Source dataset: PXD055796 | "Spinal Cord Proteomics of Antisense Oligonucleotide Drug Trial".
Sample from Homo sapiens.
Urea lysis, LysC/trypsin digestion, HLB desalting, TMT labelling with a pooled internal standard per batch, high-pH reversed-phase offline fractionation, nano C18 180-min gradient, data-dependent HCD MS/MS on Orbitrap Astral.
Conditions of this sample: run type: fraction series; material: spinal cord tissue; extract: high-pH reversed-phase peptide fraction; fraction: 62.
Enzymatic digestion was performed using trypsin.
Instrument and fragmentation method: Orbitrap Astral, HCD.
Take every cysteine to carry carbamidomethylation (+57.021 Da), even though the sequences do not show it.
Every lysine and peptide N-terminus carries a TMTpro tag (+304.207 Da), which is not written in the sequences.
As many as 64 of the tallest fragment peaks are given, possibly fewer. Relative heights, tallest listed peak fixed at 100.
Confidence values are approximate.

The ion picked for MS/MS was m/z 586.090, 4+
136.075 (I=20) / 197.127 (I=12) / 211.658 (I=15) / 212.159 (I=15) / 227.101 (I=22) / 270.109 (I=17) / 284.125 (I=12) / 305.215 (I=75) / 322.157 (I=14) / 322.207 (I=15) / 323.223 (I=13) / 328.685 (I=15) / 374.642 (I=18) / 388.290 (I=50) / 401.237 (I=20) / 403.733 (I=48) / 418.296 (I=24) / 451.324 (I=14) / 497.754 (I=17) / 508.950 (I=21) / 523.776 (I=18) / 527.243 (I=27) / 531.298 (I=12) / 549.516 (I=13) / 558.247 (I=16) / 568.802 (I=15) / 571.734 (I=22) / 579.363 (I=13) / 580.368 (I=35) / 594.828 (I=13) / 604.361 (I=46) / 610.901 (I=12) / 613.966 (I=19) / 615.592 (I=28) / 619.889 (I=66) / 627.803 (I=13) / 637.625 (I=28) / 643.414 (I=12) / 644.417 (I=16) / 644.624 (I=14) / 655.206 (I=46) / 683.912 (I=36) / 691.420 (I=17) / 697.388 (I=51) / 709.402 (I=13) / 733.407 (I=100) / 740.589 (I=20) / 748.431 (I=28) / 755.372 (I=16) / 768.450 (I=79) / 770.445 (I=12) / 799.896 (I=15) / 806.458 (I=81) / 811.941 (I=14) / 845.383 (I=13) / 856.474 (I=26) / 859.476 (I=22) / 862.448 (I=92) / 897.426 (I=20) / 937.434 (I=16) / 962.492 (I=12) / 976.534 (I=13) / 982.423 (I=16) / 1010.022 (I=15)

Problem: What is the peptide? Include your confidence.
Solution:
1) IGEEEIQKPEEK	99%

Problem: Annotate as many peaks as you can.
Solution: y1 = 451.324, y2 = 580.368, y3 = 709.402, y4 = 806.458, y4++ = 403.733, y5++ = 619.889, y6++ = 683.912, b1 = 418.296, b3 = 604.361, b4 = 733.407, b5 = 862.448, b8++ = 768.450, intact tag = 305.215

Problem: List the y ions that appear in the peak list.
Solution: y1, y2, y3, y4, y5 and y6.

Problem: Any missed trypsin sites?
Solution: No site was missed.